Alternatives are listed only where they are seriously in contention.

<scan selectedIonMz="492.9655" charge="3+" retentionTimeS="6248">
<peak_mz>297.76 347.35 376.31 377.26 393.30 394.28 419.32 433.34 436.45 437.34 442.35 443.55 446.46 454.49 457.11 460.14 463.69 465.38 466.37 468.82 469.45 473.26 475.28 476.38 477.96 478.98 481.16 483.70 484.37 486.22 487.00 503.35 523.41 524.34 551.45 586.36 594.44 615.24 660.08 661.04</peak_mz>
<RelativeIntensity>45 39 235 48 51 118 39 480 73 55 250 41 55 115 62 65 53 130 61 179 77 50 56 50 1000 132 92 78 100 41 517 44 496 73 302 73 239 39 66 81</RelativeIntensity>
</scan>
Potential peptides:
1) [+229.1629]-NELPTVAFK[+229.1629] (99%)
PTMs: a TMT 6/10/11-plex tag on the N-terminus and a TMT 6/10/11-plex tag on K9
Chemical formula: C63[13C]8H115N13[15N]2O18
Monoisotopic mass: 1475.8754 Da
Error: -0.5 ppm
Matched intensity: 70%
Protein match: Guanine nucleotide-binding protein-like 3-like protein (GNL3L, Q9NVN8)
Taxon: Homo sapiens
Order not shown by the fragments: N1-E2, P4-T5
Ion assignments:
477.96	b7(2+)
487.00	precursor-H2O(3+)
523.41	y2
433.34	b6-H2O(2+)
551.45	b8(2+)
442.35	b6(2+)
594.44	y3
376.31	y1
468.82	b7-H2O(2+)
524.34	y2 isotope
586.36	b3
446.46	y6(2+)
473.26	b2
377.26	y1 isotope
347.35	y4(2+)

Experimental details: Sample organism: Homo sapiens. Protein digestion was performed with trypsin. Mass spectrometer: Orbitrap Fusion Lumos. Fragmentation method: CID. Fragment tolerance: 0.5 m/z.